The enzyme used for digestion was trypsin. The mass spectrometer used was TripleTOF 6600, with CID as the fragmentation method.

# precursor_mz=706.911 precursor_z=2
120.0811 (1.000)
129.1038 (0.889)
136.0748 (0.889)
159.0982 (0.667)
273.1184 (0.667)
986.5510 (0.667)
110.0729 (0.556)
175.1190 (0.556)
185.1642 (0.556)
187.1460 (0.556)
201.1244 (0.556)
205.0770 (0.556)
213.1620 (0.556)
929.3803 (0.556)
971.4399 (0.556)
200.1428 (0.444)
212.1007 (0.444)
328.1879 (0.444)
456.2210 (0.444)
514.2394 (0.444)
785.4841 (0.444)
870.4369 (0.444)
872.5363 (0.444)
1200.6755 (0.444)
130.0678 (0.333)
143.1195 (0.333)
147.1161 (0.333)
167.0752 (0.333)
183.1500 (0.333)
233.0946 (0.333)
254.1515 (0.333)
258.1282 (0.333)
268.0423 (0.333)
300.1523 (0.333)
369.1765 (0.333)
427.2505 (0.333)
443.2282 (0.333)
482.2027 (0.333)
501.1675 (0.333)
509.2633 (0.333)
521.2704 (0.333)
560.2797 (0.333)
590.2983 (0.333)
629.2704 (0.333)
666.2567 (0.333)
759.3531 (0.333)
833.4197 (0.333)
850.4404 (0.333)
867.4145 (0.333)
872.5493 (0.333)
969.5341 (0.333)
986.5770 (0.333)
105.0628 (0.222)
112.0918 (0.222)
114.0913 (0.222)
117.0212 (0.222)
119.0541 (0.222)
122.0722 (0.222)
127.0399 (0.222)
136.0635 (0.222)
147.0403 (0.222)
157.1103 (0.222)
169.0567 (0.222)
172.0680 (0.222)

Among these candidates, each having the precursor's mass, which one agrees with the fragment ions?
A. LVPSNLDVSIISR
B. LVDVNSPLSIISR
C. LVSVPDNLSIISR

Choice B (LVDVNSPLSIISR).

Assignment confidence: 0.99
Peak identities: 157.11 y1-H2O+, 175.12 y1+, 185.16 a2+, 213.16 b2+, 328.19 b3+, 427.25 b4+, 785.48 y7+, 872.54 y8+, 969.53 y9-NH3+, 986.55 y9+, 1200.68 y11+